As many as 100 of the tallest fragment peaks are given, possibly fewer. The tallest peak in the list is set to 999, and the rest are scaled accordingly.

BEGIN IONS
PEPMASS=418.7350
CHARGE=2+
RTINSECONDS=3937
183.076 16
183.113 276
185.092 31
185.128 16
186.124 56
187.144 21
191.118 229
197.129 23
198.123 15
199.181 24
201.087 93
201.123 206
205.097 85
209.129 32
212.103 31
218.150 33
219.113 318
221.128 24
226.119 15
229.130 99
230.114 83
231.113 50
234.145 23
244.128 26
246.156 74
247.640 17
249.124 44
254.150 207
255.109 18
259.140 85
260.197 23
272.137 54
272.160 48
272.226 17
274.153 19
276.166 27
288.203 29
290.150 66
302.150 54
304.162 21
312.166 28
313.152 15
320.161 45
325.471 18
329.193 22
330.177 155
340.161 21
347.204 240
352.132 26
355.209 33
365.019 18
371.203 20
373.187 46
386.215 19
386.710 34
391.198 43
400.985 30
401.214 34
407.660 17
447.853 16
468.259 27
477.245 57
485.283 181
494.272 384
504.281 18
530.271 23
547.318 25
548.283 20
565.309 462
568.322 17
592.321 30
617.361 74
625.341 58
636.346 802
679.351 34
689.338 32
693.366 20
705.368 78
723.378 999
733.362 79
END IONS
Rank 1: LSAAFTAR
Confidence in the match: high, 99%
Mods: none
Elemental formula: C37H61N11O11
Theoretical neutral mass: 835.4552 Da
Precursor mass error: +0.3 ppm
Explained intensity: 74%
Bonds covered: 6 of 7
Species: Chlorobaculum tepidum
Measured neutral mass: 835.455 Da
Stretches of unproven order: A7-R8
Peak identities: 246.16 (y2), 347.20 (y3), 494.27 (y4), 247.64 (y4(2+)), 565.31 (y5), 636.35 (y6), 723.38 (y7), 201.12 (b2), 272.16 (b3), 229.13 (y2-NH3), 329.19 (y3-H2O), 330.18 (y3-NH3), 477.25 (y4-NH3), 548.28 (y5-NH3), 274.15 (y5-H2O(2+)), 705.37 (y7-H2O), 183.11 (b2-H2O), 254.15 (b3-H2O), 191.12 (internal AF-CO), 212.10 (internal SAA-H2O), 219.11 (internal AF), 221.13 (internal FT-CO), 230.11 (internal SAA), 231.11 (internal FT-H2O), 249.12 (internal FT), 290.15 (internal AAF), 302.15 (internal AFT-H2O), 320.16 (internal AFT), 391.20 (internal AAFT)

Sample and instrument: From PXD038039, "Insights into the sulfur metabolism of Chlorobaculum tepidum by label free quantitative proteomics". Sample origin: Chlorobaculum tepidum TLS. Experimental condition: material: whole cell lysate; time: 20 hours post incubation. Proteins were proteolysed with trypsin. The experiment used HCD for fragmentation.